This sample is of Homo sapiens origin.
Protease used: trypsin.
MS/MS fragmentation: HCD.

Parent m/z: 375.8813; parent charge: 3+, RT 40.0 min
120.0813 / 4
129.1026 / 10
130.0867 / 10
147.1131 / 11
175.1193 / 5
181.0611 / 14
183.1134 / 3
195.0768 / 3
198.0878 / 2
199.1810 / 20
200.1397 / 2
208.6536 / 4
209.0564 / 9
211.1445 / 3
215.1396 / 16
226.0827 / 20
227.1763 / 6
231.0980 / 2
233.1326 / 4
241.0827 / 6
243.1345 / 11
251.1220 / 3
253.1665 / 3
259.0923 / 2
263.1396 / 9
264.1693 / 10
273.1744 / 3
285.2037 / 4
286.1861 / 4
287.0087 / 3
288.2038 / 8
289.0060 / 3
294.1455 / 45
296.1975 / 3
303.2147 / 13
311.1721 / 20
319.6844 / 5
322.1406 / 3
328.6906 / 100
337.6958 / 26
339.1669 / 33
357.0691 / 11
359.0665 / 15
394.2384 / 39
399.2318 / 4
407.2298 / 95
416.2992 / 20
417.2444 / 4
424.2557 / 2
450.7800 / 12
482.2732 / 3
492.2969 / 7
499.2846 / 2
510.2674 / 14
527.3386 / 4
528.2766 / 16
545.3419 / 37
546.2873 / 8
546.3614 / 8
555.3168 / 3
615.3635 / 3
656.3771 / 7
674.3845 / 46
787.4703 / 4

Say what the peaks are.
y1 +K 147.1131, y2 +R 303.2147, y3 +L 416.2992, y3^2 208.6536, y4 +E 545.3419, y4^2 273.1744, y5 +E 674.3845, y5^2 337.6958, y6 +I 787.4703, y6^2 394.2384, y7^2 +L 450.7800, b2 +[Gln->pyro-Glu]-QN 226.0827, b3 +L 339.1669, y1-18 129.1026, y1-17 130.0867, y2-18 285.2037, y2-17 286.1861, y3-17^2 200.1397, y4-18^2 264.1693, y5-18 656.3771, y5-18^2 328.6906, y8-17^2 499.2846, b2-17 209.0564, b3-17 322.1406, a2 198.0878, a3 311.1721, internal LI-28 199.1810, internal IE-28 215.1396, internal LI 227.1763, internal EE-28 231.0980, internal EE-18 241.0827, internal IE 243.1345, internal EE 259.0923, internal EELR 528.2766

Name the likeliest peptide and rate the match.
[Gln->pyro-Glu]-QNLIEELRK
Confidence: confident, 99%

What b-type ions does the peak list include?
b2 and b3.

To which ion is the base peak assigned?
Peak m/z 328.6906 -> y5-18^2: the last 5 residues (EELRK), charge 2+ after loss of water.

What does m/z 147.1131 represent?
The peak at m/z 147.1131 is assigned to y1, which represents the last residue (K), charge 1+.